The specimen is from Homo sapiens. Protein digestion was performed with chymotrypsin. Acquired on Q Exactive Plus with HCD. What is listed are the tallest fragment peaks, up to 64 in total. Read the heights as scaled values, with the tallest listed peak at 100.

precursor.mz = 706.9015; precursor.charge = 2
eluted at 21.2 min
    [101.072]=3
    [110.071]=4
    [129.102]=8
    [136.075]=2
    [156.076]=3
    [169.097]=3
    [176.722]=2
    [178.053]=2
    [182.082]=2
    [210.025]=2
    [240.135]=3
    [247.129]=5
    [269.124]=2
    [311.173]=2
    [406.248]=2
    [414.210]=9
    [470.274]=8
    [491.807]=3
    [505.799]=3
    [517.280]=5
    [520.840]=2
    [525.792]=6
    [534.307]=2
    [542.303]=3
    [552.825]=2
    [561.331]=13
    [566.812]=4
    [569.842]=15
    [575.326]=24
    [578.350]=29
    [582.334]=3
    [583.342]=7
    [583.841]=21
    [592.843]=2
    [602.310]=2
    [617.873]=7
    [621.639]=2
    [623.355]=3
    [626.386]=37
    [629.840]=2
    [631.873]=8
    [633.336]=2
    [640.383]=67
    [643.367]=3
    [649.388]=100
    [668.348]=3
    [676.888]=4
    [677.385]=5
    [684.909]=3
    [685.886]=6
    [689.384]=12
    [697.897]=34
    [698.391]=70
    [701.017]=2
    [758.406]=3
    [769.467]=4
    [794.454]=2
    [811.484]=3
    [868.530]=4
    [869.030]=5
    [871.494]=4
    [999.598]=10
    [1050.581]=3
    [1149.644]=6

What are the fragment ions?
247.129 (y2 +ID), 602.310 (y6), 758.406 (y7 +R), 871.494 (y8 +I), 999.598 (y9 +K), 578.350 (y10²⁺ +R), 414.210 (b4), 542.303 (b5 +K), 811.484 (b7 +IR), 406.248 (b7²⁺), 470.274 (b8²⁺ +Q), 505.799 (b9²⁺ +A), 534.307 (b10²⁺ +G), 583.841 (b11²⁺ +V), 640.383 (b12²⁺ +I), 569.842 (y10-NH3²⁺), 794.454 (b7-NH3), 1050.581 (b10-NH3), 525.792 (b10-NH3²⁺), 1149.644 (b11-NH3), 575.326 (b11-NH3²⁺), 631.873 (b12-NH3²⁺), 101.072 (a2), 697.897 (parent-H2O²⁺), 698.391 (parent-NH3²⁺)

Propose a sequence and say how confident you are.
GAERKIRQAGVID, 99%

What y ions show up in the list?
y2, y6, y7, y8, y9 and y10.